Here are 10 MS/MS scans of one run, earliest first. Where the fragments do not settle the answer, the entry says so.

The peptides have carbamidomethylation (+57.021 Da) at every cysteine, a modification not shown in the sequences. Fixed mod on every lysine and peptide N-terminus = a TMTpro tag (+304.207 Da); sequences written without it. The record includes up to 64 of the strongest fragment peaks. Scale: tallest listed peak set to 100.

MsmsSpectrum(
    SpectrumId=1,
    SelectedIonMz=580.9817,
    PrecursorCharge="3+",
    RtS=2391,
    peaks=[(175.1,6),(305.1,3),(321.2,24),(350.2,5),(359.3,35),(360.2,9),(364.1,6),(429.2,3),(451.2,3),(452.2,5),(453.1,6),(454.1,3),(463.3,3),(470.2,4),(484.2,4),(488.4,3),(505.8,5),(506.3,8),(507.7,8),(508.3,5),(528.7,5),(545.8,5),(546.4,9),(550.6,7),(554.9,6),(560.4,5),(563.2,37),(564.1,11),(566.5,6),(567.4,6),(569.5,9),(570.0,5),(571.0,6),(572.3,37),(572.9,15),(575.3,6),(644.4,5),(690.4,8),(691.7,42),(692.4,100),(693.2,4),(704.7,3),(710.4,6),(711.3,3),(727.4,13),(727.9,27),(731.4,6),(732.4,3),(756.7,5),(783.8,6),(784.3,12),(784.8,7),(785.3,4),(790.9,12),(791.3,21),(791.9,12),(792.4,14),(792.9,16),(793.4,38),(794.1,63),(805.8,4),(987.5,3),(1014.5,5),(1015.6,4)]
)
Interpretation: HREPGESAVDAIR
Chance of being right: 75%
Alternative assignments: none found
Peak assignments:
175.1  y1+
359.3  y3+
644.4  y6+
731.4  y7+
1014.5  y10+
507.7  y10++
572.3  y11++
505.8  b6++
691.7  b10++
784.3  b12++
563.2  y11-H2O++
710.4  b3-NH3+
727.4  b3+ or b11++
360.2  y3+ M+1
711.3  b3-NH3+ M+1
732.4  y7+ M+1
1015.6  y10+ M+1

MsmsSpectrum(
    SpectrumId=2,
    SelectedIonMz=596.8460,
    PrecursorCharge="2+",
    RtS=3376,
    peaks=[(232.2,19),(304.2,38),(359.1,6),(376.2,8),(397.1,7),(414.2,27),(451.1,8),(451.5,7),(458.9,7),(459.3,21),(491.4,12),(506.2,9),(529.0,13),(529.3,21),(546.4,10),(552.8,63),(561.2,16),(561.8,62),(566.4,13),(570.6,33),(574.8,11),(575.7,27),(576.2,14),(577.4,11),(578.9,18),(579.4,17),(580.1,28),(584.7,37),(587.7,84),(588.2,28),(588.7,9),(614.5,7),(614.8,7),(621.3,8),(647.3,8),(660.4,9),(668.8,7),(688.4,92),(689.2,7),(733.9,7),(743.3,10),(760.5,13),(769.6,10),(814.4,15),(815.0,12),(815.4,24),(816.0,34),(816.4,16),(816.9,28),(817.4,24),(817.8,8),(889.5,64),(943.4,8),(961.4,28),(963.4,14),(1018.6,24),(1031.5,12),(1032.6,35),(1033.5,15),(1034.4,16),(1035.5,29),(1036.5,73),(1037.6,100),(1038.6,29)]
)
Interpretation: AGLTLEER
Chance of being right: 75%
Alternative assignments: none found
Peak assignments:
304.2  y2+
817.4  y7+
376.2  b1+
889.5  b6+
1018.6  b7+
743.3  y6-NH3+
529.3  y4-NH3+ or b3-NH3+
546.4  b3+ or y4+
760.5  y6+ or b5+
587.7  precursor-H2O++

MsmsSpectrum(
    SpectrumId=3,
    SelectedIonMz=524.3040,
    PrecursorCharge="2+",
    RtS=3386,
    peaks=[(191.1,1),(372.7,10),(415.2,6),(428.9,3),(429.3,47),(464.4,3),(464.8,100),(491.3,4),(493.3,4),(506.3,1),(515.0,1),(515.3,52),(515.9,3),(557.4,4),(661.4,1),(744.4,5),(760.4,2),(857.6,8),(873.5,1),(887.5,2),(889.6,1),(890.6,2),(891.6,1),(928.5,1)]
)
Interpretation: AAHAAFR
Chance of being right: 30%
Alternative assignments: none found
Peak assignments:
464.4  y4+
873.5  b6+
429.3  b2-H2O+
515.3  precursor-H2O++

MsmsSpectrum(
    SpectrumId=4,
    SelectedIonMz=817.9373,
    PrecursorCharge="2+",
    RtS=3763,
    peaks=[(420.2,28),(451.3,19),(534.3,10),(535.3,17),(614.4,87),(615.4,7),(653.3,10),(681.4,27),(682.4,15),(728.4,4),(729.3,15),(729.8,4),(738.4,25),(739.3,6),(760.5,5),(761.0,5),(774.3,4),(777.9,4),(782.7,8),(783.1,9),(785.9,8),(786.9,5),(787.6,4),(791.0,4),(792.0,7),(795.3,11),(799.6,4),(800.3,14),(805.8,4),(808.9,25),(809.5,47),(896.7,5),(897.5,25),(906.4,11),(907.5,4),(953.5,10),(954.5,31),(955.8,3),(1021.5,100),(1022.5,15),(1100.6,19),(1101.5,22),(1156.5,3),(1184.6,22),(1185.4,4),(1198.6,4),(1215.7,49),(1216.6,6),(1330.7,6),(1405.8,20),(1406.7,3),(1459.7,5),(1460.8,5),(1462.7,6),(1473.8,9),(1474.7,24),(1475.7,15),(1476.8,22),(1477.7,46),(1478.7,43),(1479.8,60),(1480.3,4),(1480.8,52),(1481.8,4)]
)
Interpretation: unknown

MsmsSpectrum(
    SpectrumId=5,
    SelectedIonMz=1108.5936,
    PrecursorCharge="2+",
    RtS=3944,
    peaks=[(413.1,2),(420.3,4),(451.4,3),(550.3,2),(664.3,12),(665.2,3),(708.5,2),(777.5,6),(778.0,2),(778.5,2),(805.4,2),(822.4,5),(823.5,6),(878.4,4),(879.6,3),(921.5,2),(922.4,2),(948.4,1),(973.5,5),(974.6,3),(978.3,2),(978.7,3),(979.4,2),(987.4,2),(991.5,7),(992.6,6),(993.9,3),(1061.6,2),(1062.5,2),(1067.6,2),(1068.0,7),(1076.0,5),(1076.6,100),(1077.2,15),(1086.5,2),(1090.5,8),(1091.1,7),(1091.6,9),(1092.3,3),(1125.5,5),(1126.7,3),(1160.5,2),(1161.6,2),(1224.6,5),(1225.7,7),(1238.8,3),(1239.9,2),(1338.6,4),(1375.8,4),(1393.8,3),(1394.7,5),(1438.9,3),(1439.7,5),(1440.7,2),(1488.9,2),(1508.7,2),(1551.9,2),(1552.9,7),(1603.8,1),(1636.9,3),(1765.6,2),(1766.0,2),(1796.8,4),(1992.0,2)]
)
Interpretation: none found

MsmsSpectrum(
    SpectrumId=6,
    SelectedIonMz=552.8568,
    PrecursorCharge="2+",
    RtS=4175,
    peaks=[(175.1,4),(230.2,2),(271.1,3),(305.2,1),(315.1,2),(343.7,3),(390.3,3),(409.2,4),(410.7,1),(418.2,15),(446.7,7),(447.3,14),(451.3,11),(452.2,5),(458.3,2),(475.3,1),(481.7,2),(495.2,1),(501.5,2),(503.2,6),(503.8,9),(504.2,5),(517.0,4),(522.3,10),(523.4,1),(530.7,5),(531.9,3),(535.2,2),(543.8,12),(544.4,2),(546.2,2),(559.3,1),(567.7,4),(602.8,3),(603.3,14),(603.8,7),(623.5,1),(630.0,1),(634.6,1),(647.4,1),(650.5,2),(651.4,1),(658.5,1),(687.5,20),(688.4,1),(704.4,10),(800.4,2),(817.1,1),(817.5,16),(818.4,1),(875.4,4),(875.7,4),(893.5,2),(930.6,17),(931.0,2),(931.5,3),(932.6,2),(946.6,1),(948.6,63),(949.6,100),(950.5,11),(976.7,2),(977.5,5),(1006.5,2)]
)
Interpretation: LGALTGLR
Chance of being right: 85%
Alternative assignments: none found
Theoretical neutral mass: 1103.6987 Da
Protein: Malonyl CoA-acyl carrier protein transacylase (KY5_8023c, A0A291QMU3)
Peak assignments:
175.1  y1+
687.5  y7+
418.2  b1+
546.2  b3+
817.5  b6+
930.6  b7+
390.3  a1+
447.3  a2+
543.8  precursor-H2O++
688.4  y7+ M+1
818.4  b6+ M+1

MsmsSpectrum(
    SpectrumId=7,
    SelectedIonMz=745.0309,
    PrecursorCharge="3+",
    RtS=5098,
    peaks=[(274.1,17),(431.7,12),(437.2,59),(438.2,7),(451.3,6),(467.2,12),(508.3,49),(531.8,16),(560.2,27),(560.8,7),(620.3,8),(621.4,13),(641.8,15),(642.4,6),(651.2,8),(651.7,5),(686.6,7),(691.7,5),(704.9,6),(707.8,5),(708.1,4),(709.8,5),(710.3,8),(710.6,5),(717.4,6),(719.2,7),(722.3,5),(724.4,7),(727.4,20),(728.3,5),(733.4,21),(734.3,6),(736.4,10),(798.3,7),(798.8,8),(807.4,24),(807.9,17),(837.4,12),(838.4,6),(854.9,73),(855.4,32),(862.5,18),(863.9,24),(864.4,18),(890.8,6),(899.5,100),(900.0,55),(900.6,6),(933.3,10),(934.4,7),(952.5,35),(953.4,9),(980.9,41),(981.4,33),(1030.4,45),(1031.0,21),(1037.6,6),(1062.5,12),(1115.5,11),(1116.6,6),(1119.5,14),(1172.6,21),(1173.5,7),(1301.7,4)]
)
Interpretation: no confident match

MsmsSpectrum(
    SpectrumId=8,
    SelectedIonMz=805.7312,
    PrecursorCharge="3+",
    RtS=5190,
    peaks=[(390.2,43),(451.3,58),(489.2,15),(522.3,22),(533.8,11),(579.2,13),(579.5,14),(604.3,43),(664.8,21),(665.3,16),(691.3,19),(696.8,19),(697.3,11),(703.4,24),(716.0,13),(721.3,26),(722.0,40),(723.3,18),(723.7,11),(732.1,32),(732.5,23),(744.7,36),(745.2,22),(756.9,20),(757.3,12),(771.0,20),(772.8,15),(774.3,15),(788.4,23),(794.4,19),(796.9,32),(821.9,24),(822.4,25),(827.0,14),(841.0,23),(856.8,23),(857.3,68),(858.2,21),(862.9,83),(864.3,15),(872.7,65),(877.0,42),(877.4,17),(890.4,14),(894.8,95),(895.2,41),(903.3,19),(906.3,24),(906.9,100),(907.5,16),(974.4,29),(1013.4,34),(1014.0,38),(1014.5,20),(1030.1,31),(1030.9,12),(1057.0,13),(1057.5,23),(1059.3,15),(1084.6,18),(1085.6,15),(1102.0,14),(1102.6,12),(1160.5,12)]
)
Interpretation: GYEETTVDEIAEAVDVSQR
Chance of being right: 90%
Alternative assignments: none found
Theoretical neutral mass: 2414.1774 Da
Protein: Transcriptional regulator, TetR family (KY5_2452, A0A291Q6Q9)
Peak assignments:
390.2  y3+
489.2  y4+
604.3  y5+
703.4  y6+
774.3  y7+
903.3  y8+
974.4  y9+
716.0  y13++
1084.6  b7+
664.8  b9++
721.3  b10++
756.9  b11++
857.3  b13++
906.9  b14++
1013.4  b16++
1057.0  b17++
1085.6  b7+ M+1

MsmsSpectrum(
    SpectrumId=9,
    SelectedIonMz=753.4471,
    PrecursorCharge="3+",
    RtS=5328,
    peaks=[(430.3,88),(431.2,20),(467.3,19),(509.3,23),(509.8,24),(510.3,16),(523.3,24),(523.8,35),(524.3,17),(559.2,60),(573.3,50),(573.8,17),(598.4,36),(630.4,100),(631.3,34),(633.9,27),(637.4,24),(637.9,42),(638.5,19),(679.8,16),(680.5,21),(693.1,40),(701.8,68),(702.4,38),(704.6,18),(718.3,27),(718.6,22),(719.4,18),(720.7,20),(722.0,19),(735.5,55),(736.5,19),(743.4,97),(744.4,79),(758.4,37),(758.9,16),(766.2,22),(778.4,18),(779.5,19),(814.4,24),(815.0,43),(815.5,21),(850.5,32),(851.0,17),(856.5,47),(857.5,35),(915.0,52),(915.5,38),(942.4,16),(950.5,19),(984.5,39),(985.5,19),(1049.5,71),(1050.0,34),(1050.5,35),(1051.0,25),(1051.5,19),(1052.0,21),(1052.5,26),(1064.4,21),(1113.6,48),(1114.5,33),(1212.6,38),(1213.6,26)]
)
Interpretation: FKCTQQVGHLK
Chance of being right: 45%
Alternative assignments: none found
Peak assignments:
758.4  y4+
1113.6  y7+
573.3  b4++
637.4  b5++
701.8  b6++
779.5  b8++
856.5  a2+
1114.5  y7+ M+1

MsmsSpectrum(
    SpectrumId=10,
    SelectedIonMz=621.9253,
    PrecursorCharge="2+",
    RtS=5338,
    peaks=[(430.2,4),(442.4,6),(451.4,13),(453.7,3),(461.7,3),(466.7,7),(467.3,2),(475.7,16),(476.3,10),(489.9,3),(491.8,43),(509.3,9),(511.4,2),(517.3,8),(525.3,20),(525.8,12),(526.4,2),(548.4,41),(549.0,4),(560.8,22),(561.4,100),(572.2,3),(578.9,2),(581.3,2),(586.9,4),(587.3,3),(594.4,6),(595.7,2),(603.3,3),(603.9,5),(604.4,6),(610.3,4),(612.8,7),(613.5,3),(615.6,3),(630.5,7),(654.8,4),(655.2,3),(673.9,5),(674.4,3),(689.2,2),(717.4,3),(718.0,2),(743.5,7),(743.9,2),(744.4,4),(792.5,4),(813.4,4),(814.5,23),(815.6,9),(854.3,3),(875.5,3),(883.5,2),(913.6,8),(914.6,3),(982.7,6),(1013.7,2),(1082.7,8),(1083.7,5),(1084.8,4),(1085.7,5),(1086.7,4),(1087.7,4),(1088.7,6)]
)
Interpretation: no confident match

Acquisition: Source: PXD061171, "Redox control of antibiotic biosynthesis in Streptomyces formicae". Source species: Streptomyces formicae. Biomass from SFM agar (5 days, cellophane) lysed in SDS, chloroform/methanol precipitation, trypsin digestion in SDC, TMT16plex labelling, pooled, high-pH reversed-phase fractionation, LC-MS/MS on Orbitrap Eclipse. The digesting enzyme was trypsin. Run on Orbitrap Eclipse, fragmented with CID. Fragment m/z values are accurate only to about 0.5.